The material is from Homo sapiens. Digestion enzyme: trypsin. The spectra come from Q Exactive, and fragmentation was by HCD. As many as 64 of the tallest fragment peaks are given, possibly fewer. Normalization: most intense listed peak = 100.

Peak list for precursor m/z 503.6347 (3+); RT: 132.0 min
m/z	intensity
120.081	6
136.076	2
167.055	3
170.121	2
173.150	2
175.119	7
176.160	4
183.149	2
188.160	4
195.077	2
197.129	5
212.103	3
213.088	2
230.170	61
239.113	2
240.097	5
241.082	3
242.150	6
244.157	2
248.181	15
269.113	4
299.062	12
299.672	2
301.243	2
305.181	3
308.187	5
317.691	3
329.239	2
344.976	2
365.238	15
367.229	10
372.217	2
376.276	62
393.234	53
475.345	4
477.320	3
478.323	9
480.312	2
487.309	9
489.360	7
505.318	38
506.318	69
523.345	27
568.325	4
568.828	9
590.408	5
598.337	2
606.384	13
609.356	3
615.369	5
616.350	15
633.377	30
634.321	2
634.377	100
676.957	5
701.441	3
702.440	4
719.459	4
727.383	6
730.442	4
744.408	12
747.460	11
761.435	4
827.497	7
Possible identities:
1. (+229.16)-YLQLQQEK(+229.16) isolated at M+1 (90%)
2. (+229.16)-VTGFQVANSK(+229.16) (5%)
The evidence is split between these peptides.
Molecular formula: C63[13C]8H116N14[15N]2O19; Calculated mass: 1506.8812 Da; Explained intensity: 72%; Order taken from the database: none
Fragment assignments, taking the likeliest candidate: 634.377: b_3 | 506.318: b_2 | 376.276: y_1 | 230.170: intact tag | 393.234: b_1 | 505.318: y_2 | 633.377: y_3 | 616.350: y_3-NH3 | 365.238: a_1 | 606.384: a_3 | 744.408: y_4-NH3 | 747.460: b_4 | 487.309: y_2-H2O | 478.323: a_2 | 242.150: int LQ | 308.187: y_3-H2O++ | 615.369: y_3-H2O | 761.435: y_4 | 136.076: immonium Y | 244.157: y_2-H2O++ | 372.217: y_4-H2O++